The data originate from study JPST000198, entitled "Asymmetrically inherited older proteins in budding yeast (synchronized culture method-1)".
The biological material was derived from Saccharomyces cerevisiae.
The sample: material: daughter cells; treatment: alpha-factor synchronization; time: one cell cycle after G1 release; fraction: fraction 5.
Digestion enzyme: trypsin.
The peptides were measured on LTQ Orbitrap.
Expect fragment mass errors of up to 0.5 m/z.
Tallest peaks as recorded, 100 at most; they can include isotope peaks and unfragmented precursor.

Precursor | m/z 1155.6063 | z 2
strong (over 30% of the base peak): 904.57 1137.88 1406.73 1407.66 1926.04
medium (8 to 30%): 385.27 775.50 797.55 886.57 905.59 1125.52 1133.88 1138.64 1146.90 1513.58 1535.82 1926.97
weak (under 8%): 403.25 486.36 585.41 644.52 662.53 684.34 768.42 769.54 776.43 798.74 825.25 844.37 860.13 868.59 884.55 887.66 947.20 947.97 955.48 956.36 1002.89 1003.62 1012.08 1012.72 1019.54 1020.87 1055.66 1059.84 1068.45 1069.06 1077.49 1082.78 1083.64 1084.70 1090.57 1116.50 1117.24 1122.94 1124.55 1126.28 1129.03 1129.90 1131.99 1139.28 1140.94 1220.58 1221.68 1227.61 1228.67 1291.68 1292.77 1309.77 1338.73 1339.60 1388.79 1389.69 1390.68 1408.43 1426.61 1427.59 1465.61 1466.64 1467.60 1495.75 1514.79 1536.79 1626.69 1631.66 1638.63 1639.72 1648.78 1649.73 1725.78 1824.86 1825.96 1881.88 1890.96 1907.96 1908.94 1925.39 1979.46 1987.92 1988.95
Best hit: RIDTVVISAQHADEISTADLR [99%]
Molecular formula: C97H164N30O35
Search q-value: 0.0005
Taxon: Saccharomyces cerevisiae
Order not shown by the fragments: I2-D3, T4-V5, S16-A18, D19-R21
Assigned peaks: 385.27 [b3], 403.25 [y3], 585.41 [b5], 684.34 [b6], 775.50 [y7], 776.43 [y7 iso1], 797.55 [b7], 798.74 [b7 iso1], 884.55 [b8], 886.57 [y8-18], 887.66 [y8-18 iso1], 904.57 [y8], 905.59 [y8 iso1], 955.48 [b9], 956.36 [b9 iso1], 1019.54 [y9], 1055.66 [a10], 1077.49 [y20^2], 1083.64 [b10], 1084.70 [b10 iso1], 1090.57 [y10], 1146.90 [parent-18^2], 1220.58 [b11], 1221.68 [b11 iso1], 1227.61 [y11], 1228.67 [y11 iso1], 1291.68 [b12], 1292.77 [b12 iso1], 1338.73 [y12-17], 1339.60 [y12-17 iso1], 1388.79 [b13-18], 1389.69 [b13-17], 1390.68 [b13-17 iso1], 1406.73 [b13], 1407.66 [b13 iso1], 1426.61 [y13], 1427.59 [y13 iso1], 1495.75 [y14-18], 1513.58 [y14], 1535.82 [b14], 1536.79 [b14 iso1], 1648.78 [b15], 1649.73 [b15 iso1], 1926.04 [y18], 1926.97 [y18 iso1]